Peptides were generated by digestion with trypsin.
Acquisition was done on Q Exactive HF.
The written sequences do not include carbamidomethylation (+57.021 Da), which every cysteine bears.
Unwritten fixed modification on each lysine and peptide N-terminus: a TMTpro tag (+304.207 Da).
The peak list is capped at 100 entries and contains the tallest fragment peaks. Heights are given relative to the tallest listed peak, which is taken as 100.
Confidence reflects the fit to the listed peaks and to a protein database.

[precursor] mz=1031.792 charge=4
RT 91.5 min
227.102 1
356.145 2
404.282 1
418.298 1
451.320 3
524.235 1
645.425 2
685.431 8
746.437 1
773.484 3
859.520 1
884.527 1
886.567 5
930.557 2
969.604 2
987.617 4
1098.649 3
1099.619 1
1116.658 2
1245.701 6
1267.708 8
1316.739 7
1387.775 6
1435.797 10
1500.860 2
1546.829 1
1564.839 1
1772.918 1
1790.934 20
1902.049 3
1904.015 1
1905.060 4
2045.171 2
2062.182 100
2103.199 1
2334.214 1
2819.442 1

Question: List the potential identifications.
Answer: VLQQLTEEAALDEASGFNIPEEPAPASQAQPHK (0.99)

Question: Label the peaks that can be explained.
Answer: 227.102 -> internal PE | 356.145 -> internal PEE | 404.282 -> b1 | 451.320 -> y1 | 524.235 -> internal PEEPA | 645.425 -> b3 | 685.431 -> y3 | 773.484 -> b4 | 884.527 -> y5 | 886.567 -> b5 | 969.604 -> b6-H2O | 987.617 -> b6 | 1098.649 -> b7-H2O | 1099.619 -> y7 | 1116.658 -> b7 | 1245.701 -> b8 | 1267.708 -> y9 | 1316.739 -> b9 | 1387.775 -> b10 | 1435.797 -> y11 | 1500.860 -> b11 | 1546.829 -> y12-H2O | 1564.839 -> y12 | 1772.918 -> y14-H2O | 1790.934 -> y14 | 1904.015 -> y15 | 2334.214 -> b19

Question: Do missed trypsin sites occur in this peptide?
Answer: No missed sites.

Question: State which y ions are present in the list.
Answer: y1, y3, y5, y7, y9, y11, y12, y14 and y15.